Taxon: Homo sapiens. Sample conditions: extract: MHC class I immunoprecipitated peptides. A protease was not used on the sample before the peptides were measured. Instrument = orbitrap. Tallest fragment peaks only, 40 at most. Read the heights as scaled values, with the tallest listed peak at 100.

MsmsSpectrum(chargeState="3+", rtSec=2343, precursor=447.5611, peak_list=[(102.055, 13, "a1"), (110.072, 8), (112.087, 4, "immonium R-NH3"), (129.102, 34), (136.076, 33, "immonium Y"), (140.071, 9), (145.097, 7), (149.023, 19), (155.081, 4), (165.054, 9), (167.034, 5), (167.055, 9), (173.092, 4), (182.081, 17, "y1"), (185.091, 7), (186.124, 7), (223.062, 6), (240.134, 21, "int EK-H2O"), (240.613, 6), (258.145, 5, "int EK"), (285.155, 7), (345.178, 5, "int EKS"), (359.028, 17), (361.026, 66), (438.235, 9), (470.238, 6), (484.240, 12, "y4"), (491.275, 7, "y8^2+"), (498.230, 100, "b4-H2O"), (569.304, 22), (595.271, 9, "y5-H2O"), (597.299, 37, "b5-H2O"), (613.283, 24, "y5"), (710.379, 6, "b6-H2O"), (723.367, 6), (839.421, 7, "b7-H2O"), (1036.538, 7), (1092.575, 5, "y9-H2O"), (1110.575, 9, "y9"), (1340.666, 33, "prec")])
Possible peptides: {"ETERVLEKSSY": "firm"}
PTMs: none | Calculated monoisotopic mass: 1339.6620 Da | Share of listed intensity explained: 56% | Cleavages seen: 5 of 10 | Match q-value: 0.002 | Source protein: Filensin (BFSP1, Q12934) | Position in protein: 280-290 | Precursor neutral mass: 1339.661 Da | Order taken from the database: E1-T2, R4-L6, K8-S10